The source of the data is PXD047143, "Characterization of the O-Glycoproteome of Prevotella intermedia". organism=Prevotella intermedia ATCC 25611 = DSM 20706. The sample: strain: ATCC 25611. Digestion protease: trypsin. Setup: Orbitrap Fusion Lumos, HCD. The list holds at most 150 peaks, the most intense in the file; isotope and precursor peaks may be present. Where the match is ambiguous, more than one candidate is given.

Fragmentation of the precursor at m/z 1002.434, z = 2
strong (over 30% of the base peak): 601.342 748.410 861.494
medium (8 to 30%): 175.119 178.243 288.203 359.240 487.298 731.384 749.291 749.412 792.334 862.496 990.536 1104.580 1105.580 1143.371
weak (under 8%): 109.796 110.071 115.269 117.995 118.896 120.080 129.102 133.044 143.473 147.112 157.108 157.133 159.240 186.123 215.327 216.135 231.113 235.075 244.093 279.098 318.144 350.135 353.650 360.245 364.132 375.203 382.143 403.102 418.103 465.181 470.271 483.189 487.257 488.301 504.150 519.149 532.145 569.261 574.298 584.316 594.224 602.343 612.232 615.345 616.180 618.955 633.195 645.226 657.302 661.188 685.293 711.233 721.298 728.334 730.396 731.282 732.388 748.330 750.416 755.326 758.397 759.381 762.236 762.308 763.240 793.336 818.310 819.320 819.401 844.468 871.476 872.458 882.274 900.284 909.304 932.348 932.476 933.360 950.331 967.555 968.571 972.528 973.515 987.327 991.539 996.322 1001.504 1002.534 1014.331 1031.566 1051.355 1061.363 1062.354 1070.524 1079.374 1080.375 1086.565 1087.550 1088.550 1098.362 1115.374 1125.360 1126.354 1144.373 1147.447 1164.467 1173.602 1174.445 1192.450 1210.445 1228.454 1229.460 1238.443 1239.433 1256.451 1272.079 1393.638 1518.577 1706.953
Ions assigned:
175.119	y1
288.203	y2
359.240	y3
487.298	y4
601.342	y5
748.410	y6
861.494	y7
990.536	y8
1104.580	y9
235.075	b2
382.143	b3
483.189	b4
612.232	b5
749.291	b6
900.284	b7
1014.331	b8
1143.371	b9
1256.451	b10
157.108	y1-H2O
470.271	y4-NH3
584.316	y5-NH3
731.384	y6-NH3
844.468	y7-NH3
972.528	y8-H2O
973.515	y8-NH3
487.257	y8-NH3^2+
1086.565	y9-H2O
1087.550	y9-NH3
318.144	b3-CH4SO
364.132	b3-H2O
465.181	b4-H2O
594.224	b5-H2O
685.293	b6-CH4SO
731.282	b6-H2O
882.274	b7-H2O
950.331	b8-CH4SO
996.322	b8-H2O
1079.374	b9-CH4SO
1125.360	b9-H2O
1192.450	b10-CH4SO
1238.443	b10-H2O
721.298	a6
1115.374	a9
1228.454	a10
244.093	NE internal
375.203	IFN internal
403.102	HC[+47.9847]N internal
418.103	EHC[+47.9847] internal
519.149	TEHC[+47.9847] internal
532.145	EHC[+47.9847]N internal
110.071	imm H
120.080	imm F
360.245	y3 13C
488.301	y4 13C
602.343	y5 13C
732.388	y6-NH3 13C
749.412	y6 13C
750.416	y6 13C2
862.496	y7 13C
991.539	y8 13C
1080.375	b9-CH4SO 13C
1088.550	y9-NH3 13C
1105.580	y9 13C
1126.354	b9-H2O 13C
1144.373	b9 13C
1229.460	a10 13C
Putative peptide: M[+15.9949]SFTEHC[+47.9847]NEIFNQAIR
Probability correct: 0.90
PTMs: oxidation on M1 and trioxidation on C7 | Chemical formula: C83H126N24O30S2 | Backbone bonds with an ion: 14 of 15 | Precursor neutral mass: 2002.853 Da